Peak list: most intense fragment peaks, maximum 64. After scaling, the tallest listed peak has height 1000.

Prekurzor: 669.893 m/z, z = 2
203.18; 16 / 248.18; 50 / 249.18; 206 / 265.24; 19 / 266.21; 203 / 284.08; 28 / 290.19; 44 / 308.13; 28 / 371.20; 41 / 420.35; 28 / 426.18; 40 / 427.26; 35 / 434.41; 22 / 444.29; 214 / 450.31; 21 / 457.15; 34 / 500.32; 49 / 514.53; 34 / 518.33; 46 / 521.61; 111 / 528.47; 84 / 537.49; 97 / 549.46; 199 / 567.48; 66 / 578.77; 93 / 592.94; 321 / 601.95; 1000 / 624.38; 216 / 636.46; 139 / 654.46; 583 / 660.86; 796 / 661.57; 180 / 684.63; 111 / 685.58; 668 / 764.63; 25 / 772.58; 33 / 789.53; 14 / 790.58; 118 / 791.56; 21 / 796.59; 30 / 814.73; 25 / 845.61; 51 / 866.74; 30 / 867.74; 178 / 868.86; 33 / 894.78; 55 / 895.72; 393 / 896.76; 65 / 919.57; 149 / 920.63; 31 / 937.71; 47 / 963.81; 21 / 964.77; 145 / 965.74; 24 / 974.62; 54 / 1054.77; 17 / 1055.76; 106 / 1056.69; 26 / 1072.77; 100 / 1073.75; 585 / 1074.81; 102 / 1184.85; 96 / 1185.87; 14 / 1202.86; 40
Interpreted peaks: 444.29 (y3+ +C[Carbamidomethyl]EK[Label:13C(6)15N(2)]), 654.46 (y5+ +PI), 790.58 (y6+ +K[Label:13C(6)15N(2)]), 1073.75 (y9+ +PSV), 537.49 (y9++), 266.21 (b2+ +VR[Label:13C(6)15N(4)]), 450.31 (b4+ +PS), 549.46 (b5+ +V), 685.58 (b6+ +K[Label:13C(6)15N(2)]), 895.72 (b8+ +PI), 1055.76 (b9+ +C[Carbamidomethyl]), 1184.85 (b10+ +E), 592.94 (b10++), 636.46 (y5-H2O+), 772.58 (y6-H2O+), 248.18 (b2-H2O+), 249.18 (b2-NH3+), 764.63 (b7-H2O+), 867.74 (a8+), 528.47 (b9++ or y9-H2O++), 660.86 (prec-H2O++), 791.56 (y6+ isotope), 896.76 (b8+ isotope), 1074.81 (y9+ isotope), 1185.87 (b10+ isotope)
Best candidate: VR[Label:13C(6)15N(4)]PSVK[Label:13C(6)15N(2)]PIC[Carbamidomethyl]EK[Label:13C(6)15N(2)]
Confidence: firm, 99%
Could also be: none found
Modifications: a heavy SILAC label on R2, a heavy SILAC label on K6, carbamidomethylation on C9 and a heavy SILAC label on K11
Formula: C39[13C]18H101N9[15N]8O16S
Calculated monoisotopic mass: 1337.7700 Da
Matched intensity: 63%
Cleavages seen: 7 of 10
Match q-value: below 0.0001
Source protein: Large ribosomal subunit protein bL36 (rpmJ, A6QJ69)
Taxon: Staphylococcus aureus
Observed mass: 1337.771 Da

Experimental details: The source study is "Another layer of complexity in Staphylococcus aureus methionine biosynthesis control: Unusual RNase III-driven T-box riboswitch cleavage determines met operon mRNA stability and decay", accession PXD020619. The material is from Staphylococcus aureus subsp. aureus str. Newman. The digestion used trypsin. The fragment scans are low resolution (about ±0.5 m/z).